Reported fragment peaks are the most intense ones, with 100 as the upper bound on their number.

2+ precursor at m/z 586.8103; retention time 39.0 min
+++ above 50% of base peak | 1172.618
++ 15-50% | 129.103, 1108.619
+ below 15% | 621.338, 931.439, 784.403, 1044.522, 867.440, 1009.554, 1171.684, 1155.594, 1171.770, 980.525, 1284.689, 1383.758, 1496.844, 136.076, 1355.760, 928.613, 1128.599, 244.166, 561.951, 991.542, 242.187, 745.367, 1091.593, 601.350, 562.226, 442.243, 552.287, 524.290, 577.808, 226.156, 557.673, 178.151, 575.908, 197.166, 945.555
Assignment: KLM[Oxidation]YPVSRY - high, 99%
PTMs: oxidation on M3; Error: +0.1 ppm; Cleavages seen: 6 of 8
Peak annotations: y(4) at 524.290, y(5) at 621.338, y(6) at 784.403, y(7) at 931.439, y(8) at 1044.522, b(2) at 242.187, b(4) at 552.287, b(8) at 991.542, y(7)-CH4SO at 867.440, y(8)-CH4SO at 980.525, precursor-H2O^2+ at 577.808, precursor at 1172.618, immonium Y at 136.076

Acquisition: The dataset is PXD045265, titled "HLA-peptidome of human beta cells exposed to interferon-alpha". The analysed material came from Homo sapiens. Sample details: strain: ECN90 beta-cell line; material: pancreatic beta cells; treatment: interferon-alpha; fraction: even HPLC fractions pool. The experiment did not involve protease digestion of the sample. Instrument of acquisition: Q Exactive HF.